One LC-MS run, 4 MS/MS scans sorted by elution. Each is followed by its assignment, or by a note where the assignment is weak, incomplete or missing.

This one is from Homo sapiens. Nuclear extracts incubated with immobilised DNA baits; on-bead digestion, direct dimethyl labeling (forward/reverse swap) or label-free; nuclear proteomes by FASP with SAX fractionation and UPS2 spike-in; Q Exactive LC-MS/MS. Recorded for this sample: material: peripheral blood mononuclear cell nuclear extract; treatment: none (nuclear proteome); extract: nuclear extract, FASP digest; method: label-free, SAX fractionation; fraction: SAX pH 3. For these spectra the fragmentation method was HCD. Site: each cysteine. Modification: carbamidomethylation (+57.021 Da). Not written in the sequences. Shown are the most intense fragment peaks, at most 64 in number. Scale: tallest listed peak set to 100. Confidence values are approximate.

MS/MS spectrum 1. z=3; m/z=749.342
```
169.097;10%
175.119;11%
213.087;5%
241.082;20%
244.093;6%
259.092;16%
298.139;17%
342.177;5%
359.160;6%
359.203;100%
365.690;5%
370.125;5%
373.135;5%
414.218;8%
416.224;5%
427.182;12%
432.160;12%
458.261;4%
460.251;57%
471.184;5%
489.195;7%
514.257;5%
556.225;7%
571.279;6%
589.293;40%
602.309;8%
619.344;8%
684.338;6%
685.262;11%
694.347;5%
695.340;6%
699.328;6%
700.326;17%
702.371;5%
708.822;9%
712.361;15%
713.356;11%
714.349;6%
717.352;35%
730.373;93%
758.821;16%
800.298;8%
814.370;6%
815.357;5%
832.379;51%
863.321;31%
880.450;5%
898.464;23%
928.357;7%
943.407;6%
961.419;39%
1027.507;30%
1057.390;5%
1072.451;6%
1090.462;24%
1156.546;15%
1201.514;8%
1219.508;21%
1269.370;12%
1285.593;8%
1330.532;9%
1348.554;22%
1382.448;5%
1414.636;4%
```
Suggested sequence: KLSEGSQPAEEEEDQETPSR
Estimated confidence: 99%
Chemical formula: C90H144N26O41
Monoisotopic mass: 2244.9982 Da
Explained intensity: 80%
Neutral mass: 2245.004 Da
Fragment annotation:
* 175.119 = y1
* 359.203 = y3
* 460.251 = y4
* 589.293 = y5
* 717.352 = y6
* 832.379 = y7
* 961.419 = y8
* 1090.462 = y9
* 1219.508 = y10
* 1348.554 = y11
* 758.821 = y13++
* 458.261 = b4
* 602.309 = b6
* 730.373 = b7
* 365.690 = b7++
* 414.218 = b8++
* 898.464 = b9
* 1027.507 = b10
* 514.257 = b10++
* 1156.546 = b11
* 1285.593 = b12
* 1414.636 = b13
* 342.177 = y3-NH3
* 571.279 = y5-H2O
* 700.326 = y6-NH3
* 814.370 = y7-H2O
* 815.357 = y7-NH3
* 943.407 = y8-H2O
* 1072.451 = y9-H2O
* 1330.532 = y11-H2O
* 712.361 = b7-H2O
* 880.450 = b9-H2O
* 169.097 = int PA
* 241.082 = int EE-H2O
* 244.093 = int DQ
* 259.092 = int EE
* 298.139 = int PAE
* 373.135 = int EDQ
* 427.182 = int PAEE
* 556.225 = int PAEEE

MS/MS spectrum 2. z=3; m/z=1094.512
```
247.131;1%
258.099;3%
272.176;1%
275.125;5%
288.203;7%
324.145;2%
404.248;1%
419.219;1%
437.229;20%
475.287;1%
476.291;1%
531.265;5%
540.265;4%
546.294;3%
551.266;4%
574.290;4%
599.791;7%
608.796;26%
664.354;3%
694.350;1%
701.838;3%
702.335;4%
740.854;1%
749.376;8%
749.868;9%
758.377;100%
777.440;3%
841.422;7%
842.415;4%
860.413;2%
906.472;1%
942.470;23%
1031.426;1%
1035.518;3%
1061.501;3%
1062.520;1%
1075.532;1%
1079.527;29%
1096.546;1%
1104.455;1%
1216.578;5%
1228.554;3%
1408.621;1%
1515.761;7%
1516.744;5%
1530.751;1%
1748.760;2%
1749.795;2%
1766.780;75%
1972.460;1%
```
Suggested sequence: PIEHGIVTNWDDMEKIWHHTFYNELR with an M+1 precursor
Estimated confidence: 50%
Also possible: PIEHGIVTN(deam)WDDMEKIWHHTFYNELR (40%)
Neutral mass: 3280.514 Da (M+1 peak)
Fragment annotation, assuming the first:
* 288.203 = y2
* 694.350 = y5
* 841.422 = y6
* 942.470 = y7
* 1079.527 = y8
* 540.265 = y8++
* 1216.578 = y9
* 608.796 = y9++
* 701.838 = y10++
* 1515.761 = y11
* 758.377 = y11++
* 574.290 = b10++
* 531.265 = y8-H2O++
* 599.791 = y9-H2O++
* 749.376 = y11-H2O++
* 749.868 = y11-NH3++
* 247.131 = int HH-CO
* 275.125 = int HH
* 324.145 = int WH
* 437.229 = int IWH
* 702.335 = y10++ isotope

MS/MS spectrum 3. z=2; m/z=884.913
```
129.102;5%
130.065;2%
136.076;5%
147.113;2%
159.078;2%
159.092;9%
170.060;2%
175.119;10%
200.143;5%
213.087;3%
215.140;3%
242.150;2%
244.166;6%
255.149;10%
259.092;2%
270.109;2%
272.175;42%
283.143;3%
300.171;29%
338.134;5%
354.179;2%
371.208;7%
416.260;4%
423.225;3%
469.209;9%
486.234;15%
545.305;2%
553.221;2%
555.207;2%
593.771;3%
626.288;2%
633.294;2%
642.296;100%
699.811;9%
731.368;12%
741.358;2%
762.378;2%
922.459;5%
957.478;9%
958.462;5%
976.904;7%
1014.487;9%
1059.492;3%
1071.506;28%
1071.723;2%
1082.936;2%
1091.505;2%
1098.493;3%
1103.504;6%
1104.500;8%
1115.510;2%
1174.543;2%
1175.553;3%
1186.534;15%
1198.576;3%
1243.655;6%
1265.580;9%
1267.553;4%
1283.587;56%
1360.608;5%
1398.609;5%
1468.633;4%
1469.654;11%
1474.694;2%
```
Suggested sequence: WLADPN(deam)GGPEGEEQIR
Estimated confidence: 99%
Chemical formula: C76H113N21O28
Monoisotopic mass: 1767.8064 Da
Explained intensity: 72%
Neutral mass: 1767.811 Da
Fragment annotation:
* 175.119 = y1
* 416.260 = y3
* 545.305 = y4
* 731.368 = y6
* 1014.487 = y9
* 1071.506 = y10
* 1186.534 = y11
* 593.771 = y11++
* 1283.587 = y12
* 642.296 = y12++
* 1398.609 = y13
* 699.811 = y13++
* 1469.654 = y14
* 300.171 = b2
* 371.208 = b3
* 486.234 = b4
* 1265.580 = y12-H2O
* 633.294 = y12-H2O++
* 272.175 = a2
* 213.087 = int DP
* 242.150 = int QI
* 259.092 = int EE
* 270.109 = int PN(deam)G
* 553.221 = int PN(deam)GGPE
* 159.092 = imm(W)

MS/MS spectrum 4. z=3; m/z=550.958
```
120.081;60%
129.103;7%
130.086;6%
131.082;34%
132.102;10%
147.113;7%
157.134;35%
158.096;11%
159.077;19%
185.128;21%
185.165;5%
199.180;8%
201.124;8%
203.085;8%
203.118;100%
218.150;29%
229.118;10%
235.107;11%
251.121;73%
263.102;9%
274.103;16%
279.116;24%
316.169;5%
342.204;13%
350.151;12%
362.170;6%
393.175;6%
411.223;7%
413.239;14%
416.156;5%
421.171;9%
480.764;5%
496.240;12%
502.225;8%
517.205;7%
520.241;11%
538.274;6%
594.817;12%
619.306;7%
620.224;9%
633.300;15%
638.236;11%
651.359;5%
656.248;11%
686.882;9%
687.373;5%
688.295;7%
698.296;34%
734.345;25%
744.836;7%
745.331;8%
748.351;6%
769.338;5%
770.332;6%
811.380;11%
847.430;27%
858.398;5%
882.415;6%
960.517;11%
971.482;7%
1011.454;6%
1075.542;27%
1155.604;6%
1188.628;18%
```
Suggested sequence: FMAIIDILTHYDAK
Estimated confidence: 99%
Chemical formula: C77H119N17O21S
Monoisotopic mass: 1649.8487 Da
Explained intensity: 55%
Neutral mass: 1649.852 Da
Fragment annotation:
* 147.113 = y1
* 218.150 = y2
* 496.240 = y4
* 633.300 = y5
* 734.345 = y6
* 847.430 = y7
* 960.517 = y8
* 480.764 = y8++
* 1075.542 = y9
* 538.274 = y9++
* 1188.628 = y10
* 594.817 = y10++
* 651.359 = y11++
* 686.882 = y12++
* 279.116 = b2
* 350.151 = b3
* 129.103 = y1-H2O
* 130.086 = y1-NH3
* 201.124 = y2-NH3
* 251.121 = a2
* 157.134 = int AI-CO
* 185.128 = int AI
* 203.085 = int MA
* 229.118 = int ID
* 316.169 = int MAI
* 342.204 = int IID
* 413.239 = int AIID
* 416.156 = int HYD
* 517.205 = int THYD
* 120.081 = imm(F)